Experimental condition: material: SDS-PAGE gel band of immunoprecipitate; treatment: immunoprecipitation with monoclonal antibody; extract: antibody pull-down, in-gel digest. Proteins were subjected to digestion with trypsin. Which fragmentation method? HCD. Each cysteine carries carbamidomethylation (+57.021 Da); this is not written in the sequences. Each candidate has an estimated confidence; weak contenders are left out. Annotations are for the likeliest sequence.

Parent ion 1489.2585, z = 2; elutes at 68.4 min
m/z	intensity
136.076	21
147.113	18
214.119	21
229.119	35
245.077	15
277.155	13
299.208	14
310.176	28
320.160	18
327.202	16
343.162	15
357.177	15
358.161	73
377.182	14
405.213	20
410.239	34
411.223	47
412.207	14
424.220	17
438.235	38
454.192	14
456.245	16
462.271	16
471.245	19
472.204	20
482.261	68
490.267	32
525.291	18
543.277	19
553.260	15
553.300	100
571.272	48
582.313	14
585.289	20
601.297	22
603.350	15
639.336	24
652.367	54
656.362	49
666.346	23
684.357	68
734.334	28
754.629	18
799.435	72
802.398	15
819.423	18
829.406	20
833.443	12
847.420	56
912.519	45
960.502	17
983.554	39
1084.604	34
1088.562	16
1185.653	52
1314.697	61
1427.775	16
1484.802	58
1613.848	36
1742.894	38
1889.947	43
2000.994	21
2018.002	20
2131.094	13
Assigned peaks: 147.113 (y1), 310.176 (y2), 411.223 (y3), 482.261 (y4), 553.300 (y5), 652.367 (y6), 799.435 (y7), 912.519 (y8), 983.554 (y9), 1084.604 (y10), 1185.653 (y11), 1314.697 (y12), 1427.775 (y13), 1484.802 (y14), 1613.848 (y15), 1742.894 (y16), 1889.947 (y17), 2018.002 (y18), 2131.094 (y19), 229.119 (b2), 358.161 (b3), 471.245 (b4), 585.289 (b6), 684.357 (b7), 847.420 (b8), 960.502 (b9), 1088.562 (b10), 2000.994 (y18-NH3), 666.346 (b7-H2O), 829.406 (b8-H2O), 656.362 (a7), 819.423 (a8), 214.119 (GGV internal), 245.077 (DE internal), 277.155 (YL internal), 320.160 (GVY internal), 327.202 (LGGV internal), 357.177 (ELGG internal), 377.182 (GGVY internal), 405.213 (YLQ internal), 136.076 (imm. Y)
Match: LDELGGVYLQFEEGLETTALFVAATYK
Estimated probability: 99%
Modifications: none | Chemical formula: C138H209N29O44 | Theoretical neutral mass: 2976.5008 Da | Precursor mass error: +0.5 ppm | Matched intensity: 75% | Bond coverage: 24 of 26 | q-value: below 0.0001 | Protein match: Dolichyl-diphosphooligosaccharide--protein glycosyltransferase subunit 2 (RPN2, P04844) | Position in protein: 191-217 | Order taken from the database: L1-D2